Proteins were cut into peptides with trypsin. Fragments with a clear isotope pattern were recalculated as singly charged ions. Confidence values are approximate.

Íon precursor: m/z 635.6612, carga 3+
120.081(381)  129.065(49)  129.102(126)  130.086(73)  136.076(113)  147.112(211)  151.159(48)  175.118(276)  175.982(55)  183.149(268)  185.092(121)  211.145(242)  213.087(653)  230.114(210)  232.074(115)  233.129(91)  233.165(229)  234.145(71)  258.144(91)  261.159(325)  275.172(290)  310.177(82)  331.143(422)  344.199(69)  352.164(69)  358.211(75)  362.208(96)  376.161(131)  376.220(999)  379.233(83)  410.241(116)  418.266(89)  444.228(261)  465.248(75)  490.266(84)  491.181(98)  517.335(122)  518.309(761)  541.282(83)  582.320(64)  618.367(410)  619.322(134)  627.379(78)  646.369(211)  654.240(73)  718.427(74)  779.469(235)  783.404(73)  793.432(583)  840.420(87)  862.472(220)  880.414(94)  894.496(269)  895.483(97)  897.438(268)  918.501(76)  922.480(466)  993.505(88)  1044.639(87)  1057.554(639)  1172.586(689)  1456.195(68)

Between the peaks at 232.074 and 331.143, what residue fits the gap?
Delta = 99.069; match: valine (V) (residue mass 99.068).

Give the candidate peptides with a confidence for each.
C[+57.0215]AVLPLSGNAEFQPFVR
Estimated confidence: very high

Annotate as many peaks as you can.
120.081 is F immonium, 175.118 is y(1), 232.074 is b(2), 258.144 is internal LSG, 331.143 is b(3), 344.199 is internal PFV, 444.228 is b(4), 518.309 is y(4), 541.282 is b(5), 582.320 is y(16) 3+, 646.369 is y(5), 793.432 is y(6), 922.480 is y(7), 993.505 is y(8)